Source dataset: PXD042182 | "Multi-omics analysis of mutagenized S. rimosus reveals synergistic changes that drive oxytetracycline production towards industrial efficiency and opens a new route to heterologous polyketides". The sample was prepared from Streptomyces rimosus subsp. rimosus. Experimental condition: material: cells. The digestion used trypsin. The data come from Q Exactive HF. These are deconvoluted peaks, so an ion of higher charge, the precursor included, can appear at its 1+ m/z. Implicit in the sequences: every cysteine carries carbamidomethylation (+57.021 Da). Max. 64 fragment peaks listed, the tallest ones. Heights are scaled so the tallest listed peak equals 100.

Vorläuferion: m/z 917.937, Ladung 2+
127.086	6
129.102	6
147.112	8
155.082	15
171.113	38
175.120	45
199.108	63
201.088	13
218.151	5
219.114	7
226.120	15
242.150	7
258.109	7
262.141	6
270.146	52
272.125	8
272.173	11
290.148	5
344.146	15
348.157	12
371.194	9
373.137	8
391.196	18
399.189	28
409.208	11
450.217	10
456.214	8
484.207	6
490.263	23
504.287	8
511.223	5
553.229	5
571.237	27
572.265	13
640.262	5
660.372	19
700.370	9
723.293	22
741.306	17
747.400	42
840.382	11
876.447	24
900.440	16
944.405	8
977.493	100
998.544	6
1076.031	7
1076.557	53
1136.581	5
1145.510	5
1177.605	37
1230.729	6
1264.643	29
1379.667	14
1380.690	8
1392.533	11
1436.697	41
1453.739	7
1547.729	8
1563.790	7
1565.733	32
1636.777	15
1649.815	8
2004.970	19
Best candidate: [Delta:H(2)C(2)]-TAAEGDSTVTESGIVTDR (0.70)
Annotated peaks:
127.086	6 = unassigned
129.102	6 = unassigned
147.112	8 = unassigned
155.082	15 = unassigned
171.113	38 = a2
175.120	45 = y1
199.108	63 = b2
201.088	13 = int(AE)
218.151	5 = unassigned
219.114	7 = unassigned
226.120	15 = unassigned
242.150	7 = a3
258.109	7 = int(AEG)
262.141	6 = unassigned
270.146	52 = b3
272.125	8 = int(AAE)
272.173	11 = unassigned
290.148	5 = y2
344.146	15 = unassigned
348.157	12 = unassigned
371.194	9 = a4
373.137	8 = int(AEGD)
391.196	18 = y3
399.189	28 = b4
409.208	11 = unassigned
450.217	10 = unassigned
456.214	8 = b5
484.207	6 = unassigned
490.263	23 = y4
504.287	8 = unassigned
511.223	5 = unassigned
553.229	5 = b6-H2O
571.237	27 = b6
572.265	13 = unassigned
640.262	5 = b7-H2O
660.372	19 = y6
700.370	9 = unassigned
723.293	22 = unassigned
741.306	17 = b8-H2O
747.400	42 = y7
840.382	11 = b9-H2O
876.447	24 = y8
900.440	16 = unassigned
944.405	8 = unassigned
977.493	100 = y9
998.544	6 = unassigned
1076.031	7 = unassigned
1076.557	53 = y10
1136.581	5 = unassigned
1145.510	5 = unassigned
1177.605	37 = y11
1230.729	6 = unassigned
1264.643	29 = y12
1379.667	14 = y13
1380.690	8 = unassigned
1392.533	11 = unassigned
1436.697	41 = y14
1453.739	7 = unassigned
1547.729	8 = y15-H2O
1563.790	7 = unassigned
1565.733	32 = y15
1636.777	15 = y16
1649.815	8 = unassigned
2004.970	19 = unassigned